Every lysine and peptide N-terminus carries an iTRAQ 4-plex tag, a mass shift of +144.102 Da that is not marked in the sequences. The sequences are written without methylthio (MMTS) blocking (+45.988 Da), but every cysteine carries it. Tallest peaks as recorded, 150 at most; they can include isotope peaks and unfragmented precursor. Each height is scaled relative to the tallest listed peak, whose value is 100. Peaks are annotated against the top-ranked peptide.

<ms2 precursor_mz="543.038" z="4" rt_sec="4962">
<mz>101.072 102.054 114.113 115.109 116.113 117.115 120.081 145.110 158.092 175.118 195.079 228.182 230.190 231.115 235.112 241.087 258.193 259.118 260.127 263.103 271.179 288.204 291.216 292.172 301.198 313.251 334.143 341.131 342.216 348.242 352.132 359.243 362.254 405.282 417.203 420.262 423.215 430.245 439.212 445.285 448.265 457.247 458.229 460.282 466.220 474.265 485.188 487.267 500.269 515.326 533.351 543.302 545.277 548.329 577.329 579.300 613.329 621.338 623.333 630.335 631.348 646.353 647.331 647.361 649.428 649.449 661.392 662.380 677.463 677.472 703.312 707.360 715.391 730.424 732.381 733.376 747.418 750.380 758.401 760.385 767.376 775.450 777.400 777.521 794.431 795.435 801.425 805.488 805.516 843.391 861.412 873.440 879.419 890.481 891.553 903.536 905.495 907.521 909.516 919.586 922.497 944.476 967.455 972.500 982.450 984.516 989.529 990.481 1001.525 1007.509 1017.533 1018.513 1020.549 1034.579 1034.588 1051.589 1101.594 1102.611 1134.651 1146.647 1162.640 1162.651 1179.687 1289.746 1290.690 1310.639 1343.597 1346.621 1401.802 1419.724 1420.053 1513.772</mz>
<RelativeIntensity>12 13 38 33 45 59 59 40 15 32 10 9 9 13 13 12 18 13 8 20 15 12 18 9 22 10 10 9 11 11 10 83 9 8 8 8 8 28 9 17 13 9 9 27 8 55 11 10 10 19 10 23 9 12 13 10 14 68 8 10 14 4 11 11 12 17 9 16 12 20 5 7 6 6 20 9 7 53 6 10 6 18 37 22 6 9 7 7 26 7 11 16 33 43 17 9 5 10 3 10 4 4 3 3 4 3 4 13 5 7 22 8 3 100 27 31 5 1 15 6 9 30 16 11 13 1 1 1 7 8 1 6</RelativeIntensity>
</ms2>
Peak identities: y3+ = 359.243 | y5+ = 621.338 | F immonium = 120.081 | reporter = 117.115 | y4+ = 474.265 | y6+ = 750.380 | reporter = 116.113 | cleaved tag = 145.110 | reporter = 114.113 | reporter = 115.109 | y7+ = 879.419 | y1+ = 175.118 | b7+ = 1162.651 | b6+ = 1034.588 | b5++ = 460.282 | b4+ = 805.516 | a4+ = 777.521 | y6-H2O+ = 732.381 | b1+ = 258.193 | y1-NH3+ = 158.092 | a7+ = 1134.651 | y2-NH3+ = 271.179 | E immonium = 102.054 | b8+ = 1290.690 | b3+ = 677.463 | Q immonium = 101.072 | y2+ = 288.204 | FKQ internal = 548.329 | y7-H2O+ = 861.412 | y3-NH3+ = 342.216 | KQND internal = 630.335 | y4-NH3+ = 457.247 | b9+ = 1419.724 | y11-H2O+ = 1346.621
Likeliest peptide: LFKQNDQQEEFDAIR
Certainty: confident
Protein match: DNA-directed RNA polymerase subunit beta' (rpoC, A0A179B8W5)
Protein positions: 7-21
Taxon: Acidithiobacillus ferrooxidans
Neutral mass: 2168.123 Da

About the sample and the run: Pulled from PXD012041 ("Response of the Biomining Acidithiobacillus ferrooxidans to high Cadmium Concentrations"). The analysed material came from Acidithiobacillus ferrooxidans ATCC 53993. Conditions of this sample: strain: ATCC 53993; material: cells; itraq mix: control (114), adapted to 100 mM CdSO4 (115), 60 min shock in 75 mM CdSO4 (116). The proteins underwent trypsin digestion. Acquisition instrument: TripleTOF 5600.